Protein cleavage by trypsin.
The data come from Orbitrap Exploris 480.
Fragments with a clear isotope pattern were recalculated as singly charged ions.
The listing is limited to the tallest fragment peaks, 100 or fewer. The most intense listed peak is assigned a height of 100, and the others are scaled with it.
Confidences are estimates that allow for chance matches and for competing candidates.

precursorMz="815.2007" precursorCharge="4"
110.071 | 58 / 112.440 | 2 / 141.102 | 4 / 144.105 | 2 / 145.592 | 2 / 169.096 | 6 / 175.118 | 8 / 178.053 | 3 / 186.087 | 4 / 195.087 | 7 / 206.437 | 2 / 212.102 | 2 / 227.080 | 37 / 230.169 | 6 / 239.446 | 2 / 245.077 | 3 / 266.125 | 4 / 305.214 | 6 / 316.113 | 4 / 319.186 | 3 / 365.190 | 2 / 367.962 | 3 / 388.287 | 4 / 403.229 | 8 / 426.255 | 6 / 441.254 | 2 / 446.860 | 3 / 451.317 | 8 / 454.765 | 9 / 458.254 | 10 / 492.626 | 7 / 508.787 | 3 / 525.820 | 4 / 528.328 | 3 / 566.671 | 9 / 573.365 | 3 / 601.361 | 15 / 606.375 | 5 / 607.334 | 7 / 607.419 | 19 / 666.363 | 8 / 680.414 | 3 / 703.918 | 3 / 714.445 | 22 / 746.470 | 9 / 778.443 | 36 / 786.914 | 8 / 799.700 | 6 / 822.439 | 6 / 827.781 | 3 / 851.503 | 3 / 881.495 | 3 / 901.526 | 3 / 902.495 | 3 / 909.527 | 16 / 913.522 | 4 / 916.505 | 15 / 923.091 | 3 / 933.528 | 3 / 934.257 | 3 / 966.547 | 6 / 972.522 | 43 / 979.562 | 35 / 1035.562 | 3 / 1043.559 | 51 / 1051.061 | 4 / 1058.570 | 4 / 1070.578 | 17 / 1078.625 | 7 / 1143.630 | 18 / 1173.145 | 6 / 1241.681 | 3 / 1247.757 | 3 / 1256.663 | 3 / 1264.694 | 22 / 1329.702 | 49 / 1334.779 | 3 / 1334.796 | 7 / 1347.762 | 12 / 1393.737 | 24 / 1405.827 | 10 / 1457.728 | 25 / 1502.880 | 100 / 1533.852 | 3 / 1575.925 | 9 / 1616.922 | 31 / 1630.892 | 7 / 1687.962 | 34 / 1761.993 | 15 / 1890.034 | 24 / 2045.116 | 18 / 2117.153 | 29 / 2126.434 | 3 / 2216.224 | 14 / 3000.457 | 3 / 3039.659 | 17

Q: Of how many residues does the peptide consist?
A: 26 residues in total.

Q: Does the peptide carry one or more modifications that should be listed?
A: Yes, specifically a TMTpro tag on the N-terminus, oxidation on M2 and a TMTpro tag on K26.

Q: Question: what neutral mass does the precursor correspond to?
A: 3256.774 Da, calculated as (m/z − 1.00728) × 4.

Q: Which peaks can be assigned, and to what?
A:
y1: 451.317
y2: 607.419
y8: 1247.757
y9: 1334.796
y10: 1405.827
y11: 1502.880
y12: 1616.922
y13: 1687.962
y16: 2045.116
y17 2+: 1058.570
y19 2+: 1143.630
b5: 778.443
b6 2+: 458.254
b7: 972.522
b8: 1043.559
b10 2+: 607.334
b12: 1457.728
y5-NH3: 933.528
b4-CH4SO: 601.361
b5-CH4SO: 714.445
b6-CH4SO: 851.503
b8-CH4SO: 979.562
b9-CH4SO: 1078.625
b11-CH4SO: 1264.694
b12-CH4SO: 1393.737
internal PA-CO: 141.102
internal PA: 169.096
internal AN: 186.087
internal HG: 195.087
internal NP: 212.102
internal DE: 245.077
internal HGA: 266.125
internal ADE: 316.113
internal HGAV: 365.190
imm H: 110.071
tag ion: 305.214

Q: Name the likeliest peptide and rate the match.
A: {"[TMTpro]-GM[Oxidation]GVIHGAVADELANPASAILDIDRK[TMTpro]": "99%"}